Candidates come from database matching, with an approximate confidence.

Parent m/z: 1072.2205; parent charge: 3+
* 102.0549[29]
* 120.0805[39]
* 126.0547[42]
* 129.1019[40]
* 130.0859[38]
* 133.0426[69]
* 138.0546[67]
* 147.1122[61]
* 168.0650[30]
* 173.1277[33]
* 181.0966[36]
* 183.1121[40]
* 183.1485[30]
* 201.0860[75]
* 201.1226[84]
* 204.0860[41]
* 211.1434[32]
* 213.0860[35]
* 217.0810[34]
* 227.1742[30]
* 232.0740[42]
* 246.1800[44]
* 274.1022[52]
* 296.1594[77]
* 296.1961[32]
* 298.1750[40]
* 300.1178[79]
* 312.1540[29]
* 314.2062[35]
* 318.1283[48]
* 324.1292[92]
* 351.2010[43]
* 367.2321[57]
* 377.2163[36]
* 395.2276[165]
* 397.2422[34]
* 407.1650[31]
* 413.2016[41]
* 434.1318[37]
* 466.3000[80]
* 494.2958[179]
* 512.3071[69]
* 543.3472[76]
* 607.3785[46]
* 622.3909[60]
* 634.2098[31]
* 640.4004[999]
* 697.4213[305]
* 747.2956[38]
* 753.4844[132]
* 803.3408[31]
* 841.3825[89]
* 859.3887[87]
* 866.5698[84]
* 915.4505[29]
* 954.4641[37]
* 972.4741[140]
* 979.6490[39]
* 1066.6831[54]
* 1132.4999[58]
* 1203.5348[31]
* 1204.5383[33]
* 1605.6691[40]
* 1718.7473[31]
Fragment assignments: 640.40 (y6); 494.30 (internal-PPTVV); 395.23 (internal-PPTV); 972.47 (b8); 753.48 (y7); 324.13 (b2); 841.38 (b7-H2O); 859.39 (b7); 201.12 (internal-SL); 866.57 (y8); 300.12 (internal-SET-H2O); 296.16 (internal-PPT); 543.35 (y5); 201.09 (internal-AE); 133.04 (immonium C(cam)); 147.11 (y1); 622.39 (y6-H2O); 1132.50 (b9); 1066.68 (y10); 274.10 (internal-ASD); 318.13 (internal-SET); 246.18 (y2); 232.07 (internal-C[+57.0215]A); 204.09 (b3-H2O++); 1605.67 (b14); 298.18 (internal-PTV); 129.10 (y1-H2O); 183.11 (internal-SL-H2O); 979.65 (y9); 120.08 (immonium F); 130.09 (y1-NH3); 434.13 (internal-C[+57.0215]ASD); 954.46 (b8-H2O); 314.21 (internal-SLL); 217.08 (internal-SE); 397.24 (internal-PTVV); 1204.54 (b10 13C); 173.13 (y3++); 296.20 (internal-SLL-H2O); 211.14 (internal-LP); 803.34 (b14++); 1718.75 (b15); 407.17 (b3-H2O); 1203.53 (b10); 183.15 (internal-LP-CO); 227.17 (internal-LL); 102.05 (immonium E)
Top candidate: [+57.0215]-EHTFSSLLC[+57.0215]ASDAELSETLSLLLPPTVVK
Estimated confidence: 45%
Competing matches: EH[+57.0215]TFSSLLC[+57.0215]ASDAELSETLSLLLPPTVVK (20%); E[+57.0215]HTFSSLLC[+57.0215]ASDAELSETLSLLLPPTVVK (5%)
Same sequence; the site is what is uncertain.

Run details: Taxonomy: Rattus norvegicus. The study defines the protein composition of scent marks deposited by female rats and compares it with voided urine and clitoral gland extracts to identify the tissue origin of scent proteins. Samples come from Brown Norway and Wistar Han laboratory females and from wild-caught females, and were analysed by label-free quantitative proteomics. Digestion: trypsin.